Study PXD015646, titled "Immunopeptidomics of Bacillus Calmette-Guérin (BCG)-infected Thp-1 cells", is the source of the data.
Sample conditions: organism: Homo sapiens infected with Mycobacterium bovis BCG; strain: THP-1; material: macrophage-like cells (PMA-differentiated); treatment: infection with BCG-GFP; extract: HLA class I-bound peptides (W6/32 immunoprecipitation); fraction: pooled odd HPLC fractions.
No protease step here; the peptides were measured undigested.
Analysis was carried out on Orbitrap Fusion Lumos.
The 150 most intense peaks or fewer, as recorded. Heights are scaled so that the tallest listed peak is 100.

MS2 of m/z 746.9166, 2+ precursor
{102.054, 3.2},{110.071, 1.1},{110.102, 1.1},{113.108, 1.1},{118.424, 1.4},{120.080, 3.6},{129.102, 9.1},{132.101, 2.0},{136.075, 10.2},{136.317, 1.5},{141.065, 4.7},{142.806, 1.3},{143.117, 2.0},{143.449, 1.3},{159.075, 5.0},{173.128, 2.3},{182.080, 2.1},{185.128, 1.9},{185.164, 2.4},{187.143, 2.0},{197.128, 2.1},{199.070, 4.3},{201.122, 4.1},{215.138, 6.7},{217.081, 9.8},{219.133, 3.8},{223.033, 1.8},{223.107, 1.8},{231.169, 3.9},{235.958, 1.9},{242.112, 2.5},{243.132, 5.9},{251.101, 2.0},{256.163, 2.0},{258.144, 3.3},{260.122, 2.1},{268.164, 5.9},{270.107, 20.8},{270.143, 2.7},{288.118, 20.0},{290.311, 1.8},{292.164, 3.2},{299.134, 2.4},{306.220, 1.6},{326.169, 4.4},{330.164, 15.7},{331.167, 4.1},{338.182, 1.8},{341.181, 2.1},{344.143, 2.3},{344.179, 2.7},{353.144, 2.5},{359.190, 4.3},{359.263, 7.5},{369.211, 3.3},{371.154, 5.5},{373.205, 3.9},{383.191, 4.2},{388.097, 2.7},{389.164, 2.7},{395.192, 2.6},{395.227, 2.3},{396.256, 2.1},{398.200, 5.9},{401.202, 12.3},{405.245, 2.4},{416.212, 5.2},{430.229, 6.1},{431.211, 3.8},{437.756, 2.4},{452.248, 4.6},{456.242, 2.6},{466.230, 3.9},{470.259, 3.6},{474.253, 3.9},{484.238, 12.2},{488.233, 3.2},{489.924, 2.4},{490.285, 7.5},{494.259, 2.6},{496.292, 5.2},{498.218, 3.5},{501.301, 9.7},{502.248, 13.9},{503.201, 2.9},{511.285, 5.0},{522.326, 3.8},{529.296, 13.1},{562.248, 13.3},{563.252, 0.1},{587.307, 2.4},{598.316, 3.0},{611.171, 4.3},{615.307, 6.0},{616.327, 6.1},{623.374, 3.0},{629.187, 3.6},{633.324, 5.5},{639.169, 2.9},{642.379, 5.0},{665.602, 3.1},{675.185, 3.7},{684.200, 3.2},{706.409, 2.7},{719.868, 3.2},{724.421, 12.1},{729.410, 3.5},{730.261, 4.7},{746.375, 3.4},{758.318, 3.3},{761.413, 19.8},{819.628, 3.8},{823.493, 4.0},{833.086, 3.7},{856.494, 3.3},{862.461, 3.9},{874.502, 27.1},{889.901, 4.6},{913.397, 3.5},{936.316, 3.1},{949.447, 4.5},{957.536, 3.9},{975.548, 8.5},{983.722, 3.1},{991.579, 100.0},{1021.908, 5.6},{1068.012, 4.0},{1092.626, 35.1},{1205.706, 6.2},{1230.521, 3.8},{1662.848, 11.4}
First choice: ASELTPAVTTYKLV
How sure: secure, 99%
Other candidates: -
Modifications: none
Monoisotopic mass: 1491.8185 Da
Precursor mass error: +0.1 ppm
Explained intensity: 53%
Cleavages seen: 10 of 13
Protein: Immunoglobulin G-binding protein G (spg, P06654)
Neutral mass: 1491.819 Da
Order not shown by the fragments: A1-S2, P6-A7, L13-V14
Peaks accounted for: immonium E = 102.054; immonium Y = 136.075; b2-H2O = 141.065; b2 = 159.075; int(VT-CO) = 173.128; int(LT-CO) = 187.143; int(LT-H2O) = 197.128; int(SE-H2O) = 199.070; int(VT) = 201.122; int(LT) = 215.138; int(SE) = 217.081; y2 = 231.169; int(EL) = 243.132; a3 = 260.122; int(PAV) = 268.164; b3-H2O = 270.107; int(TPA) = 270.143; b3 = 288.118; int(YK) = 292.164; int(ELT-H2O) = 326.169; int(SEL) = 330.164; int(SEL) M+1 = 331.167; int(ELT) = 344.179; y3 = 359.263; int(TPAV) = 369.211; a4 = 373.205; b4-H2O = 383.191; b4 = 401.202; int(YKL) = 405.245; int(SELT) = 431.211; int(PAVTT) = 470.259; a5 = 474.253; b5-H2O = 484.238; int(TTYK) = 494.259; y9^2 = 496.292; b5 = 502.248; y4 = 522.326; y5 = 623.374; int(PAVTTY) = 633.324; y6-H2O = 706.409; y6 = 724.421; y7 = 823.493; y9 = 991.579; y10 = 1092.626; y11 = 1205.706